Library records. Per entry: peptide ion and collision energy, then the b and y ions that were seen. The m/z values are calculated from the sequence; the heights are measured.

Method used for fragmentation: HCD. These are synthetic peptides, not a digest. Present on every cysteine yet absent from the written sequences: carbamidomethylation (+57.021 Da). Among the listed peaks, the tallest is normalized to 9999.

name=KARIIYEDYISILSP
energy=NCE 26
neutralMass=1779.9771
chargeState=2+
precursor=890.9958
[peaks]
{116.071, 2500} y1+; {203.103, 3300} y2+; {495.274, 400} b8++; {576.806, 1400} b9++; {582.409, 600} b5+; {633.348, 2099} b10++; {676.864, 5097} b11++; {733.406, 5698} b12++; {789.948, 7299} b13++; {833.464, 9999} b14++
{874.515, 800} b7+; {989.541, 1100} b8+; {1265.689, 1400} b10+; {1352.721, 500} b11+; {1465.805, 1000} b12+
//

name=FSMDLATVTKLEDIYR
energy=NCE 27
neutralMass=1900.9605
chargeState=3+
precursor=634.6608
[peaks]
{175.119, 208} y1+; {235.108, 3332} b2+; {338.182, 208} y2+; {451.266, 729} y3+; {468.761, 312} y7++; {481.175, 625} b4+; {519.285, 521} y8++; {566.293, 521} y4+; {568.819, 417} y9++; {594.259, 208} b5+
{619.343, 1875} y10++; {654.862, 3957} y11++; {695.336, 729} y5+; {711.404, 2812} y12++; {768.917, 5522} y13++; {782.900, 937} b14++; {808.420, 1354} y6+; {834.437, 9999} y14++; {877.953, 7914} y15++; {936.515, 417} y7+
{1037.563, 1146} y8+; {1136.631, 417} y9+; {1237.679, 521} y10+; {1308.716, 208} y11+
//

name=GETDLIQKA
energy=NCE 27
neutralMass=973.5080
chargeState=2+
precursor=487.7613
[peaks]
{187.071, 6699} b2+; {218.150, 4799} y2+; {286.692, 100} y5++; {288.119, 1300} b3+; {344.205, 100} y6++; {346.208, 3200} y3+; {394.729, 1899} y7++; {403.146, 800} b4+; {459.293, 3899} y4+; {516.230, 1700} b5+
{572.377, 3401} y5+; {629.314, 900} b6+; {687.404, 3798} y6+; {757.373, 400} b7+; {788.451, 9999} y7+
//

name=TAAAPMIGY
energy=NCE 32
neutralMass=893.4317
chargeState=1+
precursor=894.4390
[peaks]
{173.092, 3100} b2+; {182.081, 1800} y1+; {239.103, 1999} y2+; {244.129, 9901} b3+; {315.166, 3701} b4+; {352.187, 5097} y3+; {412.219, 2600} b5+; {483.227, 1000} y4+; {543.260, 2199} b6+; {580.280, 9999} y5+
{651.317, 900} y6+; {656.344, 600} b7+; {713.365, 200} b8+
//

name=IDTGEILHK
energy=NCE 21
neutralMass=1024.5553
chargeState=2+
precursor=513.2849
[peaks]
{147.113, 1600} y1+; {229.118, 7099} b2+; {284.172, 1200} y2+; {330.166, 1200} b3+; {387.187, 200} b4+; {397.256, 900} y3+; {399.229, 9999} y7++; {440.232, 100} b8++; {456.743, 3100} y8++; {510.340, 900} y4+
{516.230, 600} b5+; {629.314, 600} b6+; {639.382, 600} y5+; {696.404, 2600} y6+; {742.398, 400} b7+; {797.452, 8598} y7+; {879.457, 1300} b8+; {912.479, 4399} y8+
//

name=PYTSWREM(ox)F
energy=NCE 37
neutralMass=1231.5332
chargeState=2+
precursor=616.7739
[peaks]
{166.086, 1471} y1+; {261.123, 7353} b2+; {313.122, 588} y2+; {362.171, 1765} b3+; {598.265, 1177} y4+; {784.345, 2059} y5+; {791.383, 294} b6+; {871.377, 4707} y6+; {972.424, 9999} y7+; {1135.488, 5292} y8+
//

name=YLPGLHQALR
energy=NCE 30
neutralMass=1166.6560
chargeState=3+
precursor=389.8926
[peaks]
{175.119, 1300} y1+; {277.155, 900} b2+; {288.203, 400} y2+; {312.682, 3798} y5++; {359.240, 1300} y3+; {369.224, 1100} y6++; {397.735, 3200} y7++; {405.219, 800} b7++; {446.262, 9999} y8++; {487.299, 4099} y4+
{502.804, 200} y9++; {624.358, 3798} y5+; {737.442, 800} y6+; {794.463, 2400} y7+
//

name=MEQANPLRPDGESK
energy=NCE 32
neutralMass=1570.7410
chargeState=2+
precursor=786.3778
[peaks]
{147.113, 2046} y1+; {234.145, 5683} y2+; {261.090, 2954} b2+; {389.149, 4772} b3+; {420.209, 3864} y4+; {460.186, 1817} b4+; {499.767, 454} y9++; {535.236, 227} y5+; {556.788, 682} y10++; {574.229, 1136} b5+
{592.307, 454} y11++; {632.289, 4545} y6+; {656.336, 2500} y12++; {671.282, 454} b6+; {720.857, 909} y13++; {784.366, 227} b7+; {788.390, 1817} y7+; {901.474, 454} y8+; {940.467, 3635} b8+; {998.527, 9999} y9+
{1112.569, 4091} y10+; {1152.547, 2727} b10+; {1183.607, 3408} y11+; {1209.568, 227} b11+; {1311.665, 1363} y12+; {1338.611, 2046} b12+; {1425.643, 454} b13+
//

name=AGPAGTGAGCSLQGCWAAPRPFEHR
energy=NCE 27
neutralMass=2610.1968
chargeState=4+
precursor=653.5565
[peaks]
{129.066, 900} b2+; {175.119, 1100} y1+; {226.119, 800} b3+; {297.156, 900} b4+; {312.178, 800} y2+; {354.177, 400} b5+; {422.888, 100} y10+++; {455.225, 700} b6+; {469.751, 800} y7++; {476.231, 200} y11+++
{505.270, 900} y8++; {512.246, 200} b7+; {537.925, 500} y13+++; {540.789, 1800} y9++; {575.619, 300} y14+++; {583.283, 300} b8+; {588.289, 1000} y4+; {633.828, 2400} y10++; {640.305, 200} b9+; {657.974, 200} y16+++
{676.981, 100} y17+++; {713.844, 1400} y11++; {719.667, 200} y19+++; {742.354, 9999} y12++; {753.350, 300} y20+++; {772.357, 500} y21+++; {800.336, 300} b10+; {806.383, 7900} y13++; {828.387, 200} y23+++; {847.394, 200} y24+++
{862.926, 1100} y14++; {887.368, 1100} b11+; {906.442, 1000} y15++; {986.457, 100} y16++; {1000.452, 400} b12+; {1012.465, 400} b21++; {1014.968, 200} y17++; {1050.486, 100} y18++; {1085.999, 100} b22++
//

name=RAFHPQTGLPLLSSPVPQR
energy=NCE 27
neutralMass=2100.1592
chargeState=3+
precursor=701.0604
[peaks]
{175.119, 353} y1+; {256.640, 118} b4++; {298.679, 471} y5++; {342.195, 235} y6++; {369.196, 1529} b6++; {400.230, 1882} y3+; {419.720, 471} b7++; {448.230, 6000} b8++; {499.299, 235} y4+; {504.772, 9999} b9++
{512.273, 5410} b4+; {547.322, 4118} y10++; {553.299, 2588} b10++; {596.352, 6469} y5+; {609.841, 4941} b11++; {666.383, 2705} b12++; {683.383, 3176} y6+; {709.899, 941} b13++; {737.384, 471} b6+; {753.415, 588} b14++
{770.416, 7997} y7+; {795.454, 1177} y15++; {838.432, 235} b7+; {851.475, 588} b16++; {883.500, 4353} y8+; {895.453, 823} b8+; {996.584, 1412} y9+; {1008.537, 7411} b9+; {1093.636, 8588} y10+; {1218.674, 353} b11+
{1263.742, 588} y12+; {1364.790, 588} y13+
//

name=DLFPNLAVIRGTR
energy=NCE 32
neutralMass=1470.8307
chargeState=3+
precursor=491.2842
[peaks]
{175.119, 200} y1+; {229.118, 1100} b2+; {386.743, 200} y7++; {443.285, 400} y8++; {500.307, 1200} y9++; {548.833, 9999} y10++; {622.367, 3000} y11++
//

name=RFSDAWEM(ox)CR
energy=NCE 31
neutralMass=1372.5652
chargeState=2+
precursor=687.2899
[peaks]
{175.119, 1999} y1+; {482.185, 666} y3+; {506.236, 9999} b4+; {577.273, 1333} b5+; {763.352, 1999} b6+; {868.344, 3332} y6+; {892.395, 3332} b7+; {1217.471, 666} y9+
//

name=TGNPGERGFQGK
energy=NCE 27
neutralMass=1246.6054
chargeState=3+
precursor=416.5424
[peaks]
{147.113, 300} y1+; {159.076, 1200} b2+; {204.134, 500} y2+; {273.119, 400} b3+; {439.728, 500} y8++; {488.254, 9999} y9++; {536.283, 200} y5+; {545.275, 2500} y10++; {551.257, 200} b11++; {573.786, 3501} y11++
{878.448, 200} y8+; {975.501, 200} y9+
//